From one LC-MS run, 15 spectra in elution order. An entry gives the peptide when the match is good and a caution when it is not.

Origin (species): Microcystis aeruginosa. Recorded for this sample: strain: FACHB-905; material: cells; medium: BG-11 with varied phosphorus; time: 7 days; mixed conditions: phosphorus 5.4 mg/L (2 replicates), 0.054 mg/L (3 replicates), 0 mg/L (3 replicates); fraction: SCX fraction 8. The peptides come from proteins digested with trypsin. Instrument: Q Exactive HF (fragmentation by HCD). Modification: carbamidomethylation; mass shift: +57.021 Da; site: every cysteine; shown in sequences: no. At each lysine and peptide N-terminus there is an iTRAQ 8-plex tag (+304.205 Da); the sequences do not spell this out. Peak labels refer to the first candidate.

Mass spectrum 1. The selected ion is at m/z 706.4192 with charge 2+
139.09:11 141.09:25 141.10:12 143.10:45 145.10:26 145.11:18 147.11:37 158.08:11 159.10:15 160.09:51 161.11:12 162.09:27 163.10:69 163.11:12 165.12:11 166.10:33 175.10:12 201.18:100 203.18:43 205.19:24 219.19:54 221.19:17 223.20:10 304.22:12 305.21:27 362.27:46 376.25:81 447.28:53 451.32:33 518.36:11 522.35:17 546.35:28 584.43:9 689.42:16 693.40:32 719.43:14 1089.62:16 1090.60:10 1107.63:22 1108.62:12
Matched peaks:
451.32 y1
522.35 y2
376.25 b1
447.28 b2
546.35 b3
719.43 y4-18
518.36 a3
305.21 cleaved tag
Call: AAVESQAK
Probability correct: 0.40
Close rivals: other, probability 0.60

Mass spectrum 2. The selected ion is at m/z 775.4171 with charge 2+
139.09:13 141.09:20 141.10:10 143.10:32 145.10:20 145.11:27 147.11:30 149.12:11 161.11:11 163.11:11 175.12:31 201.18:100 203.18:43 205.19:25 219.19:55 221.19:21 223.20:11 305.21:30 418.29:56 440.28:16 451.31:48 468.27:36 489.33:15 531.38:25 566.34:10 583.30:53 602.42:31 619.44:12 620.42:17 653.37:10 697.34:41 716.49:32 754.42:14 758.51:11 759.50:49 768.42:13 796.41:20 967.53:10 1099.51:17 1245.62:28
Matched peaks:
451.31 y1
566.34 y2
653.37 y3
754.42 y4
967.53 y6
468.27 b1
583.30 b2
697.34 b3
796.41 b4
1099.51 b7
440.28 a1
305.21 cleaved tag
Call: YDNVTSDK
Probability correct: 0.98
Close rivals: n/a

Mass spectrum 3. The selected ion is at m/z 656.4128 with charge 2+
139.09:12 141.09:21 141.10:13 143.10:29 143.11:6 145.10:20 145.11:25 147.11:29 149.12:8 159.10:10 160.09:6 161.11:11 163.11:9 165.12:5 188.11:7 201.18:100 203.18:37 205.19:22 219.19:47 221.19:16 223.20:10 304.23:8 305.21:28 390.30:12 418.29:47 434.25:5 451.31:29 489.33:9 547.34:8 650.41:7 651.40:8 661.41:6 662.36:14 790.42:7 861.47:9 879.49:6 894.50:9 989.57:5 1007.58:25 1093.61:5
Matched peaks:
451.31 y1
651.40 y3
894.50 y6
418.29 b1
489.33 b2
661.41 b4
390.30 a1
305.21 cleaved tag
Call: IATAAEK
Probability correct: 0.30
Close rivals: LATAAEK, probability 0.10; other, probability 0.60

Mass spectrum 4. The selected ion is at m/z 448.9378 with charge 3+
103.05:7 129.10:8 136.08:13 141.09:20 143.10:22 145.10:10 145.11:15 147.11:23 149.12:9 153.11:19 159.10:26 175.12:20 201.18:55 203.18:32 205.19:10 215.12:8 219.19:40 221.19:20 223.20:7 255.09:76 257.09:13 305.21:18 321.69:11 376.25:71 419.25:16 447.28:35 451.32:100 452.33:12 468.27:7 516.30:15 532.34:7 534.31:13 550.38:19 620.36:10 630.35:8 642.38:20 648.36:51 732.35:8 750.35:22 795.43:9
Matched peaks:
451.32 y1
550.38 y2
376.25 b1
447.28 b2
534.31 b3
648.36 b4
795.43 b5
516.30 b3-18
630.35 b4-18
305.21 cleaved tag
Call: AASNFVK
Probability correct: 0.95
Close rivals: n/a

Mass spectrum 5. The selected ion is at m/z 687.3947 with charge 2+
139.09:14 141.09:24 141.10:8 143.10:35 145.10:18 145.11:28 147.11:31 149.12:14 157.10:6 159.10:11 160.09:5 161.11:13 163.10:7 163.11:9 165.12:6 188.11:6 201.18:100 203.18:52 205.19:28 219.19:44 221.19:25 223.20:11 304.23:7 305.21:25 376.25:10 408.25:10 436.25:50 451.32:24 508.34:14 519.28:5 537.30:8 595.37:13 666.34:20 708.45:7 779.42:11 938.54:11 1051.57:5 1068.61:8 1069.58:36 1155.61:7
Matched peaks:
451.32 y1
508.34 y2
595.37 y3
708.45 y4
938.54 y6
436.25 b1
537.30 b2
666.34 b3
779.42 b4
519.28 b2-18
408.25 a1
305.21 cleaved tag
Call: MTELSGK
Probability correct: 0.95
Close rivals: n/a

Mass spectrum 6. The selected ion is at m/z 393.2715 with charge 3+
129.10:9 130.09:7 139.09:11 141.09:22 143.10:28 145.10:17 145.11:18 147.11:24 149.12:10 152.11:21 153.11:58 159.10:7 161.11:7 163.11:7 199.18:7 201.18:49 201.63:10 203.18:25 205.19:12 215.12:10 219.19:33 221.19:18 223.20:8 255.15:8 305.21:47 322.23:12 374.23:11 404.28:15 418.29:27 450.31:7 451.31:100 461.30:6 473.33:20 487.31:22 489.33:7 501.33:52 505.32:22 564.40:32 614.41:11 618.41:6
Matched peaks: no assignments
Call: no reliable match

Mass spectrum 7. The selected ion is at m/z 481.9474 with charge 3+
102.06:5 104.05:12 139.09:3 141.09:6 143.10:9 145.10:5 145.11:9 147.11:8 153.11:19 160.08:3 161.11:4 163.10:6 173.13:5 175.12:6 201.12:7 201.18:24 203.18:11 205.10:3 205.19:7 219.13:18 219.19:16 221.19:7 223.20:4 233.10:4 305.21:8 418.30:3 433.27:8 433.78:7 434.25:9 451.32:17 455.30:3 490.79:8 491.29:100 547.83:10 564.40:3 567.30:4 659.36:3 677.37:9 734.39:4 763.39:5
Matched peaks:
219.13 y2
434.25 b1
433.78 b2^2+
491.29 b3^2+
547.83 b4^2+
201.12 y2-18
205.10 internal MT-28
233.10 internal MT
102.06 immonium E
104.05 immonium M
305.21 cleaved tag
Call: EKDIMTV
Probability correct: 0.65
Close rivals: other, probability 0.35

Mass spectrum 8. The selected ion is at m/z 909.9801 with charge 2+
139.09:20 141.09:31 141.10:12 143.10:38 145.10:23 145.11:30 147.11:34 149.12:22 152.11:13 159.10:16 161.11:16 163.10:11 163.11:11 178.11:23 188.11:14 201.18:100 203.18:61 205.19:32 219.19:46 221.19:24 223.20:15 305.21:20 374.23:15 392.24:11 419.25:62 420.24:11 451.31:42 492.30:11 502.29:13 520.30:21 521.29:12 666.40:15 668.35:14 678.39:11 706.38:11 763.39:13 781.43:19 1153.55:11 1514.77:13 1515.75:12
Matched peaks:
451.31 y1
666.40 y3
781.43 y4
419.25 b1
520.30 b2
706.38 b3
763.39 b4
1153.55 b7
502.29 b2-18
492.30 a2
678.39 a3
305.21 cleaved tag
Call: NTWGFQDTNK
Probability correct: 0.95
Close rivals: n/a

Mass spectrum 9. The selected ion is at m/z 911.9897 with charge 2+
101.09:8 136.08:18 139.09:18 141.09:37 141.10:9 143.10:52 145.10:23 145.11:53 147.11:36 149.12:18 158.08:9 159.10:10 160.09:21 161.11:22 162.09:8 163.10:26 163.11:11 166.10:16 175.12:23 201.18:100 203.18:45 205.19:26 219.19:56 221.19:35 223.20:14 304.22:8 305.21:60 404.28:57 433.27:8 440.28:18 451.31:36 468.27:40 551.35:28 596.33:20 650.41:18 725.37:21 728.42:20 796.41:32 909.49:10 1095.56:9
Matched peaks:
451.31 y1
728.42 y3
468.27 b1
596.33 b2
725.37 b3
796.41 b4
909.49 b5
1095.56 b7
440.28 a1
136.08 immonium Y
305.21 cleaved tag
Call: YQEAIADYNK
Probability correct: 0.90
Close rivals: n/a

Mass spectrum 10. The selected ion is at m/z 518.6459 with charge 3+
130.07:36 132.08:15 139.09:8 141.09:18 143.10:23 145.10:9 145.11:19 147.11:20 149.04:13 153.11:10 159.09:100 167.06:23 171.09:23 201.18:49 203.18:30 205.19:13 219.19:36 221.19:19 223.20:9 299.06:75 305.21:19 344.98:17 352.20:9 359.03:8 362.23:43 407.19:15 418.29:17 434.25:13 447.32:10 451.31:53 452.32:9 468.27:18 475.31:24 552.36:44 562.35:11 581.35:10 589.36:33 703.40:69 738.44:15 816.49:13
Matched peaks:
451.31 y1
552.36 y2
738.44 y3
362.23 b1
475.31 b2
589.36 b3
703.40 b4
816.49 b5
447.32 a2
159.09 immonium W
305.21 cleaved tag
Call: GLNNLWTK
Probability correct: 0.99
Close rivals: n/a

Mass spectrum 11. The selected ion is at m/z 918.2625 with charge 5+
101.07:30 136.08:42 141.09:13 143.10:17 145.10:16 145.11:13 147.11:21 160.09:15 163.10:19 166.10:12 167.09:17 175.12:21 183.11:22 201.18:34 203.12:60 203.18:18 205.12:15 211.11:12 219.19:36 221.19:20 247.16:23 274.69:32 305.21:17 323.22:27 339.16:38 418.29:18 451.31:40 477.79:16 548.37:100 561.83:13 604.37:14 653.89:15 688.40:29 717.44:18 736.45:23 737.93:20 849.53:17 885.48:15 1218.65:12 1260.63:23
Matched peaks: no assignments
Call: unknown

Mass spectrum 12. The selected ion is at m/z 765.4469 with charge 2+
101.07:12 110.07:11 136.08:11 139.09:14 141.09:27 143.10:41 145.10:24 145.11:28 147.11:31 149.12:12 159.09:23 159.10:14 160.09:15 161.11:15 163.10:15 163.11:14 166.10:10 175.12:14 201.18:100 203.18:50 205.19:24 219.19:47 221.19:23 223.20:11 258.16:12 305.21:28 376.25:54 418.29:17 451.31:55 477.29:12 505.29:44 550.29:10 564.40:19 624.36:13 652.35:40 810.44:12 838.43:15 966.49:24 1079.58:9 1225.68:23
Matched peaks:
451.31 y1
564.40 y2
376.25 b1
505.29 b2
652.35 b3
838.43 b4
966.49 b5
1079.58 b6
477.29 a2
624.36 a3
810.44 a4
101.07 immonium Q
159.09 immonium W
305.21 cleaved tag
Call: AEFWQLK
Probability correct: 0.90
Close rivals: n/a

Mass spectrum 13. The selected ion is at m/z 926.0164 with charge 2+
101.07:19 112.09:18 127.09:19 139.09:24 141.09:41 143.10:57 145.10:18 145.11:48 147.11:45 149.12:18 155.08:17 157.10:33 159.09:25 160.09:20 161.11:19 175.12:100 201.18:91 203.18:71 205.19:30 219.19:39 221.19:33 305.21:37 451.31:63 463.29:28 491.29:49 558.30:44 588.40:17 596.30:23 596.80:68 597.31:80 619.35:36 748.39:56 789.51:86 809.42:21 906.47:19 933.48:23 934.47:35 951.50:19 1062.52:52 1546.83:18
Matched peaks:
451.31 y1
789.51 y4
491.29 b1
619.35 b2
748.39 b3
934.47 b4
1062.52 b5
463.29 a1
906.47 a4
101.07 immonium Q
159.09 immonium W
Call: WQEWQPLQK
Probability correct: 0.90
Close rivals: n/a

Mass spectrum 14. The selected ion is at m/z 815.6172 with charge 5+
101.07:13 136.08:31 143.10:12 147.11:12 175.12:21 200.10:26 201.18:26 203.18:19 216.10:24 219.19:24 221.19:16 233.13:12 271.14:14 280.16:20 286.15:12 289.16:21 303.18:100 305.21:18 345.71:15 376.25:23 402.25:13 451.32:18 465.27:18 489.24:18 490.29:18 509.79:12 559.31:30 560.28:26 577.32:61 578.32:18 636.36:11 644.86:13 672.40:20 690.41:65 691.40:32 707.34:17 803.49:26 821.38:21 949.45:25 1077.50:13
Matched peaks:
175.12 y1
303.18 y2
489.24 y4
560.28 y5
707.34 y6
821.38 y7
949.45 y9
1077.50 y10
376.25 b1
490.29 b2
577.32 b3
690.41 b4
803.49 b5
286.15 y2-17
559.31 b3-18
672.40 b4-18
200.10 internal AQ
216.10 internal SGA
271.14 internal AAQ
101.07 immonium Q
136.08 immonium Y
305.21 cleaved tag
Call: ANSLISGAAQAVYNKYPYTTQM[+15.9949]QGANFAADQR
Probability correct: 0.90
Close rivals: n/a

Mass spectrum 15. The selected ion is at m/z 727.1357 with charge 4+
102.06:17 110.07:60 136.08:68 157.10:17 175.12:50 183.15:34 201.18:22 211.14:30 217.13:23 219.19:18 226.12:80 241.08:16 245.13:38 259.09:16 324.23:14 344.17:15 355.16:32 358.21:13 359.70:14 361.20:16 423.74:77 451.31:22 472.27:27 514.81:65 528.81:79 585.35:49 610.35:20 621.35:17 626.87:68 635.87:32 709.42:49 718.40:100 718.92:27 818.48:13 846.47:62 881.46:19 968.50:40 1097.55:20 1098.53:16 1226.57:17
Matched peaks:
175.12 y1
361.20 y2
621.35 y4
718.40 y5
359.70 y5^2+
881.46 y6
968.50 y7
1097.55 y8
1226.57 y9
610.35 b3
709.42 b4
846.47 b5
423.74 b5^2+
472.27 b6^2+
528.81 b7^2+
585.35 b8^2+
635.87 b9^2+
344.17 y2-17
626.87 b9-18^2+
718.92 b11-18^2+
818.48 a5
183.15 internal PI-28
211.14 internal PI
217.13 internal PF-28
226.12 internal PQ
241.08 internal EE-18
245.13 internal PF
259.09 internal EE
324.23 internal PIL
355.16 internal PQE
358.21 internal PFL
102.06 immonium E
110.07 immonium H
136.08 immonium Y
Call: GFTVHPILTPSPQEESYPFLWR
Probability correct: 0.99
Close rivals: n/a